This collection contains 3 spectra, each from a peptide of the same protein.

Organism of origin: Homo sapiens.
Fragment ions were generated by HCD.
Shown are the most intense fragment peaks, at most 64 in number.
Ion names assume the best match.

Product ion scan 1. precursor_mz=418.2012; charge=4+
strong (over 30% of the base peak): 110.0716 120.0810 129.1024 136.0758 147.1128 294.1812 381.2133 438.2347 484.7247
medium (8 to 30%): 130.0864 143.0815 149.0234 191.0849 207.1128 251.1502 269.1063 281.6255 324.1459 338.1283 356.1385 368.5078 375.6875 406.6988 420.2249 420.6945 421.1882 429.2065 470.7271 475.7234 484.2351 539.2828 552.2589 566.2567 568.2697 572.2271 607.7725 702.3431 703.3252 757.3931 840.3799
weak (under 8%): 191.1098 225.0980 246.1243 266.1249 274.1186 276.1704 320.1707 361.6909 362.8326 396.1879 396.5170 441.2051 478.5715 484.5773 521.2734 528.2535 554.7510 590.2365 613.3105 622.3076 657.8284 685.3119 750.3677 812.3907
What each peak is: {"y1 +K": 147.1128, "y2 +F": 294.1812, "y3 +S": 381.2133, "y3++": 191.1098, "y4 +G": 438.2347, "y5 +T": 539.2828, "y6 +Y": 702.3431, "y8++ +HQ": 484.2351, "y11++ +SFL": 657.8284, "y12+++ +H": 484.5773, "y13+++ +M": 528.2535, "b3 +SMH": 356.1385, "b5 +SF": 590.2365, "b6 +L": 703.3252, "b7 +H": 840.3799, "b7++": 420.6945, "b8++ +Q": 484.7247, "b9++ +Y": 566.2567, "y1-H2O": 129.1024, "y1-NH3": 130.0864, "y2-H2O": 276.1704, "y4-H2O": 420.2249, "y5-H2O": 521.2734, "y7-H2O": 812.3907, "y7-H2O++": 406.6988, "b3-H2O": 338.1283, "b5-H2O": 572.2271, "b6-H2O": 685.3119, "b8-H2O++": 475.7234, "b10-H2O++": 607.7725, "a2": 191.0849, "internal HS": 225.0980, "internal LH": 251.1502, "internal HQ": 266.1249, "internal MH": 269.1063, "Imm-H": 110.0716, "Imm-F": 120.0810, "Imm-Y": 136.0758}
Possible identities: {"SMHSFLHQYTGSFK": "99%"}

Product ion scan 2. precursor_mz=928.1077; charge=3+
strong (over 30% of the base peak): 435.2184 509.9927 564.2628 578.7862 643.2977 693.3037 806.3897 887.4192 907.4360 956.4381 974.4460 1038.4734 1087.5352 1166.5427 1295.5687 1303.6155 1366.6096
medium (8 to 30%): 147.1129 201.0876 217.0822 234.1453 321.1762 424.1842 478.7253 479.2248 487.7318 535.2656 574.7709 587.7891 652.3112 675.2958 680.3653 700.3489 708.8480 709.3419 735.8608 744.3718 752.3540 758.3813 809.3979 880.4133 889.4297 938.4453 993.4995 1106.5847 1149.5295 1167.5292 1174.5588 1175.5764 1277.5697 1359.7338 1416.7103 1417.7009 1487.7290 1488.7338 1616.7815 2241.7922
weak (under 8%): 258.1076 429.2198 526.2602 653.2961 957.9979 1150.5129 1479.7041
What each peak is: {"y1 +K": 147.1129, "y2 +S": 234.1453, "y3 +S": 321.1762, "y4 +N": 435.2184, "y5 +E": 564.2628, "y6 +E": 693.3037, "y7 +I": 806.3897, "y8 +T": 907.4360, "y9 +M": 1038.4734, "y10 +Q": 1166.5427, "y11 +E": 1295.5687, "y12 +A": 1366.6096, "y13 +L": 1479.7041, "b4": 429.2198, "b7 +TID": 758.3813, "b8 +E": 887.4192, "b9 +S": 974.4460, "b9++": 487.7318, "b10 +L": 1087.5352, "b11 +S": 1174.5588, "b11++": 587.7891, "b12 +E": 1303.6155, "b12++": 652.3112, "b13 +L": 1416.7103, "b13++": 708.8480, "b14 +A": 1487.7290, "b14++": 744.3718, "b15 +E": 1616.7815, "b17++ +QM": 938.4453, "y6-H2O": 675.2958, "y8-H2O": 889.4297, "y10-H2O++": 574.7709, "y11-H2O": 1277.5697, "b9-H2O": 956.4381, "b9-H2O++": 478.7253, "b9-NH3++": 479.2248, "b10-H2O++": 535.2656, "b11-H2O++": 578.7862, "b12-H2O++": 643.2977, "b13-NH3++": 700.3489, "b14-NH3++": 735.8608, "internal AE": 201.0876, "internal ES": 217.0822, "internal EQ": 258.1076, "b14 isotope": 1488.7338}
Possible identities: {"RGSQTIDESLSELAEQMTIEENSSK": "99%"}

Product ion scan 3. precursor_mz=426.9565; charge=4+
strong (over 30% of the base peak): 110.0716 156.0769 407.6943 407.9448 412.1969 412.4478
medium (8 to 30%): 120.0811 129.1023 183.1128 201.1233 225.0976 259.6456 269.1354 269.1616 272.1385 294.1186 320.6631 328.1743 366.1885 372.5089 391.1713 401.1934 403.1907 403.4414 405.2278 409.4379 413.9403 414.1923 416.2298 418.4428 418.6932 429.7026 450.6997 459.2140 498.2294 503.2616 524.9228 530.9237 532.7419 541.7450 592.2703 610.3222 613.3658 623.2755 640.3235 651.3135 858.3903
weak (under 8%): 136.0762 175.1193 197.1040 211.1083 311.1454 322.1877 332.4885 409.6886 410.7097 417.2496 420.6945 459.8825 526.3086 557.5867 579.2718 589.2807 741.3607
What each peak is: {"y1 +H": 156.0769, "y2 +L": 269.1616, "y3 +F": 416.2298, "y4 +S": 503.2616, "y5 +H": 640.3235, "y5++": 320.6631, "y7 +SM": 858.3903, "y7++": 429.7026, "y8++ +H": 498.2294, "y8+++": 332.4885, "y9++ +S": 541.7450, "y10++ +T": 592.2703, "y12+++ +PP": 459.8825, "y14+++ +GR": 530.9237, "b3 +NGR": 328.1743, "y7-H2O++": 420.6945, "y9-H2O++": 532.7419, "b3-NH3": 311.1454, "b9-NH3++": 459.2140, "internal SH-CO": 197.1040, "internal SH": 225.0976, "Imm-H": 110.0716, "Imm-F": 120.0811}
Possible identities: {"NGRPPTSHSMHSFLH": "99%"}

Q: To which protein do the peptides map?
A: Cyclin-dependent kinase 17 (CDK17, Q00537).

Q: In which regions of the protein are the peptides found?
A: RGSQTIDESLSELAEQMTIEENSSK (13-37), NGRPPTSHSMHSFLH (45-59), SMHSFLHQYTGSFK (53-66).

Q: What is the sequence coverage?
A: 47 out of 523 residues (9%).